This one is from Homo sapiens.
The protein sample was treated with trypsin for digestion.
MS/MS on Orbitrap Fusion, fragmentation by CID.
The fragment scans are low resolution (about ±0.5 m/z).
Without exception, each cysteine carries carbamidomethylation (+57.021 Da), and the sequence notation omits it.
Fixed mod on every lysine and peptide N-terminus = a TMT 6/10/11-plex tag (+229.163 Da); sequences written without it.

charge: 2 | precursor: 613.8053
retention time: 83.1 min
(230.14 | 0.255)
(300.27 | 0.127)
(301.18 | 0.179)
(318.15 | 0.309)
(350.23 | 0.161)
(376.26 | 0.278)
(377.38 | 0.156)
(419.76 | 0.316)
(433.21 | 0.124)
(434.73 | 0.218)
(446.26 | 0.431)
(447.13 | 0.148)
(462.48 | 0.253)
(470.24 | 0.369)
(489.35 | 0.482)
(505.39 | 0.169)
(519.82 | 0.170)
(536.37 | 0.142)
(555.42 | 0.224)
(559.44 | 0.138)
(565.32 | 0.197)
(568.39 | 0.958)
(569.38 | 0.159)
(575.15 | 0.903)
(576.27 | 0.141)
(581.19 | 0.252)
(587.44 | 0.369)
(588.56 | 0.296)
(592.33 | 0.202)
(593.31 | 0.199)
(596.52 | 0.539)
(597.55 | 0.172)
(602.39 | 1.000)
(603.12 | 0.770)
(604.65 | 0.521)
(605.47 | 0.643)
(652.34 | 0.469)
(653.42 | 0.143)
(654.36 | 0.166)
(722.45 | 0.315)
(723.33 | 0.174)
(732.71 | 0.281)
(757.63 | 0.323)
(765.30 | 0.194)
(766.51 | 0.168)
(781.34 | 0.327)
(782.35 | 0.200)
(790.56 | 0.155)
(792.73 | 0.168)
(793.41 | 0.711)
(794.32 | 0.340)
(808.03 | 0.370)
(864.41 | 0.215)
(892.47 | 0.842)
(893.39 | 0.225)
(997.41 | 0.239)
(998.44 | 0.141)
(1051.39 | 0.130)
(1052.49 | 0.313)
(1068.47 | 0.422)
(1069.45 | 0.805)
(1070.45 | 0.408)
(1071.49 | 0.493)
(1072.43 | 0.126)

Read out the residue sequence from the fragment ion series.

The precursor has m/z 613.8053 and charge 2+, which gives a neutral mass of 1225.596 Da.

y series, read from the C-terminus, beginning at water plus a proton (19.018):
y? 505.39: +486.37 = a mass that would fit E + K(+229.16)
y? 652.34: +146.95 = F
y? 781.34: +129.00 = E
End of the y ladder to MH+: 445.26 = a mass that would fit D + T, or E + S, after taking off the terminal +229.16

Take a proton (1.007) as the start and read the b series from the N-terminus:
b2 446.26: +445.25 = a mass that would fit D + T, or E + S, after taking off the terminal +229.16
b3 575.15: +128.89 = E
b4 722.45: +147.30 = F
b5 793.41: +70.96 = A
b6 892.47: +99.06 = V
b7 1052.49: +160.02 = C(+57.02)
Delta mass, final b ion to full peptide (MH+ minus water): 156.10 = R

What the steps support is <gap 445.25>EFAVCR; they leave the rest open.

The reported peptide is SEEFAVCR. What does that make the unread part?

The gap of 445.25 is (tmt)-SE, calculated 445.238.
Peptide mass: 1225.596 Da (calculated).

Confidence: 0.99
Fragment ions:
m/z 575.15: b3
m/z 892.47: b6
m/z 793.41: b5
m/z 604.65: precursor-H2O²⁺
m/z 652.34: y5
m/z 446.26: b2
m/z 794.32: b5 isotope
m/z 781.34: y6
m/z 722.45: b4
m/z 1052.49: b7
m/z 782.35: y6 isotope
m/z 723.33: b4 isotope
m/z 505.39: y4
m/z 447.13: b2 isotope
m/z 653.42: y5 isotope
m/z 576.27: b3 isotope